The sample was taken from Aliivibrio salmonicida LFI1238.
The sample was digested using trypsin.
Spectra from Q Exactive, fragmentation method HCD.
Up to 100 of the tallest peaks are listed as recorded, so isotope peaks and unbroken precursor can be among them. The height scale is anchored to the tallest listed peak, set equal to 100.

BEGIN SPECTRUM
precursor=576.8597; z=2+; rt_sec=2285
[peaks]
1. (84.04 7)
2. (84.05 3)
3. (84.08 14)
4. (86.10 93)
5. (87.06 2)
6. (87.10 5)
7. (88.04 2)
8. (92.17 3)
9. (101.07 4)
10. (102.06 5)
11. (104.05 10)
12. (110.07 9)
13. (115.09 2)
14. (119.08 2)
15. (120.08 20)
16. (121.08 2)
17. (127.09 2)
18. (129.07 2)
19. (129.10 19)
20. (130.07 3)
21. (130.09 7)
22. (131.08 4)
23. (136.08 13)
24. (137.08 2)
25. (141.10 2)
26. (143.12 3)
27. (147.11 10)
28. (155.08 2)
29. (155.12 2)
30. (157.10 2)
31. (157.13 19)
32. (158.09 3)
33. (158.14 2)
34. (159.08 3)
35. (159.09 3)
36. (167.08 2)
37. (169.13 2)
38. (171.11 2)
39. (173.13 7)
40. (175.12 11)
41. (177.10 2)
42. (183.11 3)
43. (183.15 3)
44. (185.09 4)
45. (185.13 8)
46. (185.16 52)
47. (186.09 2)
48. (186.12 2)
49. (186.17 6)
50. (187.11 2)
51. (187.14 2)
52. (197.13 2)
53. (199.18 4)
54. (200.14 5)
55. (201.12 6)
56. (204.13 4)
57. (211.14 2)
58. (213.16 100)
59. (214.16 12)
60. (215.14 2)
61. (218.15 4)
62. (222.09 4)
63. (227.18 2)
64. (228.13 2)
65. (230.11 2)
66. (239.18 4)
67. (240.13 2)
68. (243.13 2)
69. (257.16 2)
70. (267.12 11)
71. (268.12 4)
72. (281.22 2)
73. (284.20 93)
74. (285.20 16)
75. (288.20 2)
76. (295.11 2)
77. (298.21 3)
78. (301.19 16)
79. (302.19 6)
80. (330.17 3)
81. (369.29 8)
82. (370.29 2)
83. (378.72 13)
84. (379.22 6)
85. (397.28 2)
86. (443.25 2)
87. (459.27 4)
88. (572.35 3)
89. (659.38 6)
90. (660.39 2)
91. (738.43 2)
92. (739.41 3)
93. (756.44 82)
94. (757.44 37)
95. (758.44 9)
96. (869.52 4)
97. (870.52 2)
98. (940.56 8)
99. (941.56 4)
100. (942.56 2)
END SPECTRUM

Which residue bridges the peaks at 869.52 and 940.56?
The spacing of 71.04 matches alanine (A), whose residue mass is 71.04.

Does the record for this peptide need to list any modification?
No.

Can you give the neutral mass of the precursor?
The value is 1151.705 Da, the product of (m/z − 1.00728) and 2.

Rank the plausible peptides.
VLAIPSLGQVR
Probability: 99%

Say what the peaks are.
175.12	y1
459.27	y4
572.35	y5
659.38	y6
756.44	y7
378.72	y7^2+
869.52	y8
940.56	y9
213.16	b2
284.20	b3
397.28	b4
158.09	y1-NH3
257.16	y2-NH3
738.43	y7-H2O
739.41	y7-NH3
185.16	a2
369.29	a4
143.12	LG-CO internal
157.10	PS-CO internal
157.13	LA-CO internal
167.08	PS-H2O internal
171.11	LG internal
173.13	SL-CO internal
183.11	SL-H2O internal
183.15	IP-CO internal
185.09	PS internal
185.13	LA internal
186.09	GQ internal
200.14	QV-CO internal
201.12	SL internal
211.14	IP internal
228.13	QV internal
298.21	LAI internal
84.04	immonium Q-NH3
86.10	immonium L/I
101.07	immonium Q
87.10	immonium L/I 13C
158.14	LA-CO internal 13C
186.17	a2 13C
214.16	b2 13C
285.20	b3 13C
370.29	a4 13C
379.22	y7^2+ 13C
660.39	y6 13C
757.44	y7 13C
758.44	y7 13C2
870.52	y8 13C
941.56	y9 13C
942.56	y9 13C2

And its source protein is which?
UDP-N-acetylglucosamine 2-epimerase (VSAL_I0170, B6EPC7), residues 273 to 283.

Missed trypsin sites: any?
Missed cleavages: none.

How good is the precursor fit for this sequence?
Compared with the calculated m/z (576.8586), the error amounts to +1.9 ppm.

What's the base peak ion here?
The ion observed at m/z 213.16 is b2. It represents the first 2 residues (VL), charge 1+.